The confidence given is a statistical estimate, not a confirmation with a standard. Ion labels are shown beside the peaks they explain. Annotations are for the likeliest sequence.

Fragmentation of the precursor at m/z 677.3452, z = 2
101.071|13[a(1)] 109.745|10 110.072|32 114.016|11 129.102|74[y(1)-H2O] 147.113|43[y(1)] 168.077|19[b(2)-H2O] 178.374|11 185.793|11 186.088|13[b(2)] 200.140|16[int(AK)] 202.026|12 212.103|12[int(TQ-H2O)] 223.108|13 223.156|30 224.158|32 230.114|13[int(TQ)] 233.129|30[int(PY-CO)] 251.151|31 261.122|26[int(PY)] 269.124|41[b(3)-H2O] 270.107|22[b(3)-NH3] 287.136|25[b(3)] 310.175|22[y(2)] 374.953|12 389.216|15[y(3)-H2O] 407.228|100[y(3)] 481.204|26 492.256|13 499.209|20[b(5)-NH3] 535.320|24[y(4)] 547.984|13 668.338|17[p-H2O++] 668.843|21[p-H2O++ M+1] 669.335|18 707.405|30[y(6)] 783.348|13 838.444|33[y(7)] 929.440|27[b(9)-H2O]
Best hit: QGTQTMTAKPYK
Posterior probability: 99%
Could also be: none
Molecular formula: C58H96N16O19S | Precursor mass error: +0.0 ppm | Share of listed intensity explained: 69%

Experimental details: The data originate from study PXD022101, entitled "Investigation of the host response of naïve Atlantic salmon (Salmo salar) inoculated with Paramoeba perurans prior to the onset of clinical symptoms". Species of origin: Salmo salar. Proteolysis was carried out with trypsin. Instrument: Q Exactive (fragmentation by HCD).